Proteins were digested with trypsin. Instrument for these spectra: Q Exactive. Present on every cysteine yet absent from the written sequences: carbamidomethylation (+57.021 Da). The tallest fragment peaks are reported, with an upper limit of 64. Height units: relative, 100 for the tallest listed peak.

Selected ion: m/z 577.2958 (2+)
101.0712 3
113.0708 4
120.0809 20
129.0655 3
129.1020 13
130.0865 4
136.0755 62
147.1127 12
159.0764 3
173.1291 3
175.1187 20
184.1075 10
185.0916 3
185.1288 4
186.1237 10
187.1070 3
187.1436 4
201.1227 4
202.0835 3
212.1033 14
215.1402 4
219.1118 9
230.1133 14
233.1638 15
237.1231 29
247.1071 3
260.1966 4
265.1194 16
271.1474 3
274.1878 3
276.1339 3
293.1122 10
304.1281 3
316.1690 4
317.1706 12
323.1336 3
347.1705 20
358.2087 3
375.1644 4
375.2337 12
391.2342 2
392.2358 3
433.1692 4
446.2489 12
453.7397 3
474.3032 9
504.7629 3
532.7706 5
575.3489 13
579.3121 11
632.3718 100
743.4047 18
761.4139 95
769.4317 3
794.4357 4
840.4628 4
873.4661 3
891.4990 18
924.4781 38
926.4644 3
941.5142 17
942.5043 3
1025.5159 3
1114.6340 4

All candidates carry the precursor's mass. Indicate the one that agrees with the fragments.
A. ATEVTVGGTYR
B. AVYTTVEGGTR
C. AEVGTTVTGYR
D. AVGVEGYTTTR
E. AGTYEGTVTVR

It is E, AGTYEGTVTVR. b and y ions matched to peaks: 1 for A, 1 for B, 1 for C, 2 for D and 11 for E.

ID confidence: 99%
Matched peaks:
101.0712  a2
129.0655  b2
136.0755  Y immonium
159.0764  int. GT
173.1291  int. TV-CO
175.1187  y1
201.1227  int. TV
212.1033  b3-H2O
230.1133  b3
237.1231  int. TY-CO
247.1071  int. TY-H2O
265.1194  int. TY
274.1878  y2
293.1122  int. YE
358.2087  y3-NH3
375.1644  b4-H2O
375.2337  y3
453.7397  y8-H2O 2+
474.3032  y4
532.7706  y10-H2O 2+
575.3489  y5
632.3718  y6
743.4047  y7-H2O
761.4139  y7
924.4781  y8
1025.5159  y9